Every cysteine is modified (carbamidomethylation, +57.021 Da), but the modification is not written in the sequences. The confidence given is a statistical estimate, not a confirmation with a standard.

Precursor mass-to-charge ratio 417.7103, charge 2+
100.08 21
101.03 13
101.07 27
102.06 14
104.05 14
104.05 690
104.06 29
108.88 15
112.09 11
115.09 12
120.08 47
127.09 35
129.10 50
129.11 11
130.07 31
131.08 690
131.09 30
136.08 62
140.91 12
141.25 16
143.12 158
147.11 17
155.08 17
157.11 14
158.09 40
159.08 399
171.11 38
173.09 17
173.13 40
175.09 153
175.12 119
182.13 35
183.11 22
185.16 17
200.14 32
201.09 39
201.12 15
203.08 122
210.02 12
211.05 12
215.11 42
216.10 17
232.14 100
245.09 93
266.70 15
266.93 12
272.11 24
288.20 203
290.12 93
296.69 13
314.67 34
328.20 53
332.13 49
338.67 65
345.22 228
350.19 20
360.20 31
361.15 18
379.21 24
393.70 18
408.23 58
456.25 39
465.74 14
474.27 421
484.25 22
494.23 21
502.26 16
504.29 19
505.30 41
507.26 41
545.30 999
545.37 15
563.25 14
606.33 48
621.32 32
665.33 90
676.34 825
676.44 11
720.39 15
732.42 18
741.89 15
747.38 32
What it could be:
#1 SAMAELGR 99%
PTMs: none | Chemical formula: C33H59N11O12S | Calculated monoisotopic mass: 833.4065 Da | Matched intensity: 77% | Bond coverage: 7 of 7 | Residues the ladder does not order: none
Explained peaks: 175.12 = y1; 232.14 = y2; 345.22 = y3; 474.27 = y4; 545.30 = y5; 676.34 = y6; 338.67 = y6++; 747.38 = y7; 159.08 = b2; 290.12 = b3; 361.15 = b4; 157.11 = y1-H2O; 158.09 = y1-NH3; 215.11 = y2-NH3; 328.20 = y3-NH3; 456.25 = y4-H2O; 272.11 = b3-H2O; 131.08 = a2; 143.12 = internal-LG-CO; 171.11 = internal-LG; 173.09 = internal-AE-CO; 175.09 = internal-AM-CO; 201.09 = internal-AE; 203.08 = internal-AM; 332.13 = internal-MAE; 102.06 = immonium E; 104.05 = immonium M; 112.09 = immonium R-NH3; 129.11 = immonium R

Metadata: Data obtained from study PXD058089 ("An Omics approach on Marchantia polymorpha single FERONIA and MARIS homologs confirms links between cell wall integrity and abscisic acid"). The sample comes from Marchantia polymorpha. Conditions of this sample: run type: fraction series; material: thallus with rhizoids; pooled conditions: Tak-1, Tak-2, Mpfer-1, Mpmri-1; extract: strong cation exchange fractionation; fraction: SCX fraction 6. Cleaved with trypsin. Instrument and fragmentation method: Q Exactive Plus, HCD.